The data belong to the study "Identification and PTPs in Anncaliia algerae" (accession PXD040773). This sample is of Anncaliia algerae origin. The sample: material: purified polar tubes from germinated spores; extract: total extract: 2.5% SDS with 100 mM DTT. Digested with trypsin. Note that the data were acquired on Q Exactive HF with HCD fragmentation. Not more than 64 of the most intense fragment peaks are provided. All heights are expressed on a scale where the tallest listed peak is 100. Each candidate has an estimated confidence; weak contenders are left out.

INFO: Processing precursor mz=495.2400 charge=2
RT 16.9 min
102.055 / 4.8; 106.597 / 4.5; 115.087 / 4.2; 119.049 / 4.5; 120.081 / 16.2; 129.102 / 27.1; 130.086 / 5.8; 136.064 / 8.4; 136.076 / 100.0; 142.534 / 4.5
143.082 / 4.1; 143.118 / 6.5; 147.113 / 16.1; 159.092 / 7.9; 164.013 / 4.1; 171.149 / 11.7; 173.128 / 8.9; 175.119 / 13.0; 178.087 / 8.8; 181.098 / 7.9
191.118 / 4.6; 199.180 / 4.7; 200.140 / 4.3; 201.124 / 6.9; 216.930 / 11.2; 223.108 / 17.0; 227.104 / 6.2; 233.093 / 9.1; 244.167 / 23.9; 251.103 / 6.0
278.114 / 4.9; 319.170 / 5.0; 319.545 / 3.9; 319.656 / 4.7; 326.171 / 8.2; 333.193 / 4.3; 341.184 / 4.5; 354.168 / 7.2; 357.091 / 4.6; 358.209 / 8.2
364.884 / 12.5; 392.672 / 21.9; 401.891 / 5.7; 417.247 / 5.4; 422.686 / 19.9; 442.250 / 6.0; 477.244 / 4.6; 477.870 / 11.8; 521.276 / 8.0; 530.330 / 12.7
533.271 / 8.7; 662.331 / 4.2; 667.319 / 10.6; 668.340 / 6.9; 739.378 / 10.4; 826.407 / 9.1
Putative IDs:
1. YSAFYNPK - 99%
Modified residues: none | Precursor mass error: +0.0 ppm | Matched intensity: 47% | Bond coverage: 7 of 7 | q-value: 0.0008 | Organism: Anncaliia algerae | Order taken from the database: none
Peak annotations: y1 (147.113), y2 (244.167), y3 (358.209), y4 (521.276), y5 (668.340), y6 (739.378), y7 (826.407), b2 (251.103), y1-H2O (129.102), y1-NH3 (130.086), y3-NH3 (341.184), b2-H2O (233.093), a2 (223.108), internal-YN (278.114), immonium F (120.081), immonium Y (136.076)